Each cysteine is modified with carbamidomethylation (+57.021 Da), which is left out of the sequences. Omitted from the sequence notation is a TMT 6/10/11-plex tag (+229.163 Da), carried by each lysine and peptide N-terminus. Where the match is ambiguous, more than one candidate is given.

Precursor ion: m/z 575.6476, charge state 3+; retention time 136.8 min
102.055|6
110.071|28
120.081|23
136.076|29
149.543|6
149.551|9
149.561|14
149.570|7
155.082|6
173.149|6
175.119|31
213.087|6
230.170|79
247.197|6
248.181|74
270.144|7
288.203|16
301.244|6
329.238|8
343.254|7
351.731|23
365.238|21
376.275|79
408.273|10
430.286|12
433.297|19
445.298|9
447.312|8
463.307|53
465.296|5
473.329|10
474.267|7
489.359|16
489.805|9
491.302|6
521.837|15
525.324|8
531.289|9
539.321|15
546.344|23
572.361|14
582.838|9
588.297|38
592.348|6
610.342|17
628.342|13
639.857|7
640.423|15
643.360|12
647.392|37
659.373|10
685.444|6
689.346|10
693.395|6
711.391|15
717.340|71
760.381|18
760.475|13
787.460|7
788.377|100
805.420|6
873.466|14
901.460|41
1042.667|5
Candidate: GWDEALLTM[Oxidation]SK 99%
Matched intensity: 51%
Backbone bonds with an ion: 8 of 10
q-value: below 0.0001
Taxon: Sus scrofa
Measured neutral mass: 1723.921 Da
Stretches of unproven order: G1-D3
Fragment assignments:
- b5, 788.377
- y1, 376.275
- tag ion, 230.170
- b4, 717.340
- y2, 463.307
- b6, 901.460
- b3, 588.297
- y4-CH4SO, 647.392
- y3-CH4SO, 546.344
- a5, 760.381
- y3, 610.342
- y4, 711.391
- a6, 873.466
- y5-CH4SO, 760.475
- a4, 689.346
- y2-H2O, 445.298
- immonium E, 102.055

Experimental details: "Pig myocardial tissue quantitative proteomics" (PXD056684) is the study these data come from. Biological source: Sus scrofa domesticus. Experimental condition: strain: Large White; material: myocardial tissue. Protease used: trypsin. Tandem mass spectra were obtained on Orbitrap Fusion by means of HCD fragmentation.